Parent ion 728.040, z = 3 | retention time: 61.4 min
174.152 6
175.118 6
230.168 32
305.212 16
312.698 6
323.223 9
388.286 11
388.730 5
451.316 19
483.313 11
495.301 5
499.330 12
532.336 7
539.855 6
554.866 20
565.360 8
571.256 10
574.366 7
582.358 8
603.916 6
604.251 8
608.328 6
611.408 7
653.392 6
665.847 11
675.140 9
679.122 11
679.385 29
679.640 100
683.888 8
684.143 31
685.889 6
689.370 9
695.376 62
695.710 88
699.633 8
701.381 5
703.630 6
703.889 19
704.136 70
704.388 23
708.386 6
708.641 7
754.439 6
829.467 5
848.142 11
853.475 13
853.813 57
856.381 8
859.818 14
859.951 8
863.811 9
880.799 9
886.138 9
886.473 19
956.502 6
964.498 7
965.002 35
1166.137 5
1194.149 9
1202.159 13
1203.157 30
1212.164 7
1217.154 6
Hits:
  (tmtpro)-LRSDAGLES(ph)DTAMK(tmtpro) - moderate, 80%
  (tmtpro)-LRS(ph)DAGLESDTAMK(tmtpro) - very low, 10%
Protein: Nucleolar RNA helicase 2 (DDX21, Q9NR30)
Residues: 5-18
Organism: Homo sapiens
Precursor neutral mass: 2181.098 Da
Explained peaks (best match): 451.32 (y(1)+), 582.36 (y(2)+), 653.39 (y(3)+), 754.44 (y(4)+), 388.73 (b(4)++), 608.33 (b(9)-H3PO4++), 665.85 (b(10)-H3PO4++), 695.38 (prec-H3PO4+++), 305.21 (intact tag), 695.71 (prec-H3PO4+++ iso1)

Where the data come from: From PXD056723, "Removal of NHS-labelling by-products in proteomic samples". Species in the dataset: Homo sapiens and Bos taurus. The sample: strain: Expi293; material: cell line tryptic peptides; treatment: pooled quench conditions; extract: phosphopeptide enriched (Zr IMAC); pooled channels: Tris, hydroxylamine, methylamine quench. Protease used: trypsin. Acquired on Orbitrap Ascend with HCD.